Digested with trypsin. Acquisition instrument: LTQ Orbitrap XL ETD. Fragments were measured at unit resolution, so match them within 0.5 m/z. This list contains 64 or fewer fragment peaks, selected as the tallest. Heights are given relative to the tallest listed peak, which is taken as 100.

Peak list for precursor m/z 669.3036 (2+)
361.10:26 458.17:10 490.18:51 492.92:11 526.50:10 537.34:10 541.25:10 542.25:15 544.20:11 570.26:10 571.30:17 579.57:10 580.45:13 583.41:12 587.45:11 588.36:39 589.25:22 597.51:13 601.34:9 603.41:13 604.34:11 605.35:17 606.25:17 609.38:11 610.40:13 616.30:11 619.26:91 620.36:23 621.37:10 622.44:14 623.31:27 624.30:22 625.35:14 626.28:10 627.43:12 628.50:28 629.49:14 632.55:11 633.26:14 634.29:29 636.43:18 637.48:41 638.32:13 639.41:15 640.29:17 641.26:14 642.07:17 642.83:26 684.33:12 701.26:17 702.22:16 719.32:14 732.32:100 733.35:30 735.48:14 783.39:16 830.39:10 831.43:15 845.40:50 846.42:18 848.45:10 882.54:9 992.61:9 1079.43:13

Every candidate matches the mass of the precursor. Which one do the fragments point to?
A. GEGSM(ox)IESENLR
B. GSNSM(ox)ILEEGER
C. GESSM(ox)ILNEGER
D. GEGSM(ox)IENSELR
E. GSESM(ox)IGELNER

(B)
Matched b and y fragment ions: 1 for A, 13 for B, 7 for C, 1 for D and 5 for E.

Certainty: 99%
Fragment assignments:
* 361.10 = y3
* 490.18 = y4
* 619.26 = y5
* 732.32 = y6
* 845.40 = y7
* 1079.43 = y9
* 719.32 = b7
* 848.45 = b8
* 701.26 = b7-H2O
* 830.39 = b8-H2O
* 588.36 = y10-H2O^2 or b6-H2O
* 620.36 = y5 isotope
* 733.35 = y6 isotope
* 846.42 = y7 isotope